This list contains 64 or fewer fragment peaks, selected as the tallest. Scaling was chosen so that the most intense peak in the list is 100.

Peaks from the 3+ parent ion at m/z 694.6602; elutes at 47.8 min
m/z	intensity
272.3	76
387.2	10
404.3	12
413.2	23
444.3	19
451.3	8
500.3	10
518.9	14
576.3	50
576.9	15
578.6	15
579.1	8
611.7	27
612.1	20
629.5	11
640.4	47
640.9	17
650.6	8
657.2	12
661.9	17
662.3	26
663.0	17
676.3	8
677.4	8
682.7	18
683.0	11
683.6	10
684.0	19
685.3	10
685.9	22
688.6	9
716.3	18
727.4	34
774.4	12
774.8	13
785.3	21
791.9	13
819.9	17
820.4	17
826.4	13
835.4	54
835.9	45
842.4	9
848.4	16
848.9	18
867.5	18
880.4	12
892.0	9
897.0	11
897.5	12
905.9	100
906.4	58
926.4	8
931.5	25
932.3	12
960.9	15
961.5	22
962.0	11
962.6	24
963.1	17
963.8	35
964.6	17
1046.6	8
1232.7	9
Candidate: (ac)-AADISESSGADC(cam)K(tmtpro)GDPR
Assignment confidence: secure, 99%
Other candidates: none
Chemical formula: C77[13C]7H137N23[15N]2O34S; Calculated monoisotopic mass: 2080.9656 Da; Mass error: -3.3 ppm; Bonds covered: 12 of 16; Neutral mass: 2080.959 Da; Order not fixed by the main ion series: A1-D3, C12-K13, P16-R17
Peak assignments:
272.3	y2
387.2	y3
413.2	b4
444.3	y4
500.3	b5
518.9	y6(2+)
576.3	y7(2+)
612.1	y8(2+)
629.5	b6
640.4	y9(2+)
684.0	y10(2+)
716.3	b7
727.4	y11(2+)
785.3	b8-H2O
791.9	y12(2+)
819.9	b13(2+)
835.4	y13(2+)
842.4	b9-H2O
848.4	b14(2+)
892.0	y14(2+)
897.0	b15-H2O(2+)
905.9	b15(2+)
931.5	b10
932.3	b10 M+1
1046.6	b11

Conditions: The sample was obtained from Homo sapiens. OOPS (AGPC phase partition) interfaces and inputs solubilised in RapiGest, reduced, alkylated, trypsin digested, TMTpro labelled, high-pH reverse-phase fractionated; nano-LC C18 on Orbitrap Eclipse, DDA with TMT MS2/MS3. The sample: material: cultured cells; mixed conditions: mesothelioma patient-derived cell lines 7T, 8T, 13T and healthy primary control cells. The sample was digested using trypsin. Precursor fragmentation: CID. Fragment masses are of low resolution, good to about 0.5 m/z.